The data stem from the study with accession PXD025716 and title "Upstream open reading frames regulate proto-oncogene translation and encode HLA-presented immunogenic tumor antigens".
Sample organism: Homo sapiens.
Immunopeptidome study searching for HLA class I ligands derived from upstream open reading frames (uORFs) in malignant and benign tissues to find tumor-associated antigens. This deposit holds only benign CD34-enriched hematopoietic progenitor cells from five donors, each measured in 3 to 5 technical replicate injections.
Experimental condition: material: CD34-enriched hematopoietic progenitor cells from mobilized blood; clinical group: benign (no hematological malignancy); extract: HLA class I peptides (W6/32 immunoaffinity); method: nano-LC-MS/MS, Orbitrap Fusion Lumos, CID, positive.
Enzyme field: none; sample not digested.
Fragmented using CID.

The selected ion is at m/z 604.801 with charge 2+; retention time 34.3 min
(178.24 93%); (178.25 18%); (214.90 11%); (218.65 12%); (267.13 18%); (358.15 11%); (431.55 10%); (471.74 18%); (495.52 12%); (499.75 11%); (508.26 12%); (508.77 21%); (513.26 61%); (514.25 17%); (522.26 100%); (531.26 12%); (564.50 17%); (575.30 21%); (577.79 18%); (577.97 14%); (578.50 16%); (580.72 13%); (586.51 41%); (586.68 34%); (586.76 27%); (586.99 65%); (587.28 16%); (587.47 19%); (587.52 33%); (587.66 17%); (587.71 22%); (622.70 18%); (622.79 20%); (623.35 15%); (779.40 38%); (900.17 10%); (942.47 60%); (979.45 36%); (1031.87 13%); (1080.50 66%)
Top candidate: KTTREYYTF (prob. 99%)
Mods: none; Elemental formula: C56H81N13O17; Share of listed intensity explained: 36%; Cleavages seen: 5 of 8; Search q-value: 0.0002; Protein match: Calcium-binding and coiled-coil domain-containing protein 2 (CALCOCO2, Q13137); Organism: Homo sapiens; Precursor neutral mass: 1207.587 Da; Order not shown by the fragments: T3-Y6
Peak identities: 267.13 (y(2)), 471.74 (b(7)++), 513.26 (b(8)-H2O++), 522.26 (b(8)++), 779.40 (b(6)), 942.47 (b(7)), 979.45 (y(7)), 1080.50 (y(8))